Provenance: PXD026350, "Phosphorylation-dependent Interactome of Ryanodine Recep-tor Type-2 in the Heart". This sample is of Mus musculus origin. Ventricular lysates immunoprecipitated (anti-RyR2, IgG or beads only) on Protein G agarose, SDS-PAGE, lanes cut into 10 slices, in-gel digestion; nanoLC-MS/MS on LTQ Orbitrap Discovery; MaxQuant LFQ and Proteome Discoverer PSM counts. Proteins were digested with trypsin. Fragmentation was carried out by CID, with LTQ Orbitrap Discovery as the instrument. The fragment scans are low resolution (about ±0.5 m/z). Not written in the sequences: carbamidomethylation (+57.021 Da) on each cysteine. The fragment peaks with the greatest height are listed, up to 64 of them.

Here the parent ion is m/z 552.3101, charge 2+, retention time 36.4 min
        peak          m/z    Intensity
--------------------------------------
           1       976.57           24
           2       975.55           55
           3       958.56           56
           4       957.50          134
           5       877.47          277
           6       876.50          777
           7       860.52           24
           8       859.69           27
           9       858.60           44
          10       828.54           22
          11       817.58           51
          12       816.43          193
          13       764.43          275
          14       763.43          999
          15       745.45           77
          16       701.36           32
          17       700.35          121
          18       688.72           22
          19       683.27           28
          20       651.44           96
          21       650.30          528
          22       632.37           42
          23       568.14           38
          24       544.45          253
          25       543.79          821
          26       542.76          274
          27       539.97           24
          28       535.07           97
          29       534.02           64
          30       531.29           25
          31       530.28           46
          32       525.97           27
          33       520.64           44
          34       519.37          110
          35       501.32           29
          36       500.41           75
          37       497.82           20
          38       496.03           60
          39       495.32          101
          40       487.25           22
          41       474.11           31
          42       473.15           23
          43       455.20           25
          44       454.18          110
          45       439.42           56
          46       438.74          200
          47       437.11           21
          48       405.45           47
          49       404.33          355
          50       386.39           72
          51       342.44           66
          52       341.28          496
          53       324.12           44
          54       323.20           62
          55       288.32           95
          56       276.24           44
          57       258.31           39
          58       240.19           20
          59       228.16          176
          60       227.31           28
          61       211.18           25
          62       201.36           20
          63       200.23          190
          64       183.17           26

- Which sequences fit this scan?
  * NLLLMDKEK, very strong, 99%

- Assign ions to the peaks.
  - 200.23: a2
- 211.18: b2-NH3
- 228.16: b2
- 276.24: y2
- 323.20: b3-H2O
- 341.28: b3
- 404.33: y3
- 405.45: y3 M+1
- 438.74: y7^2
- 454.18: b4
- 455.20: b4 M+1
- 495.32: y8^2
- 519.37: y4
- 543.79: prec-H2O^2
- 632.37: y5-H2O
- 650.30: y5
- 651.44: y5 M+1
- 683.27: b6-NH3
- 700.35: b6
- 701.36: b6 M+1
- 745.45: y6-H2O
- 763.43: y6
- 764.43: y6 M+1
- 828.54: b7
- 876.50: y7
- 877.47: y7 M+1
- 957.50: b8
- 958.56: b8 M+1

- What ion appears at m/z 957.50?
  The peak at m/z 957.50 is b8: the first 8 residues (NLLLMDKE), charge 1+.

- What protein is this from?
  Ryanodine receptor 2 (Ryr2, E9Q401), residues 313 to 321.

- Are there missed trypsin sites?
  1, C-terminal to K7.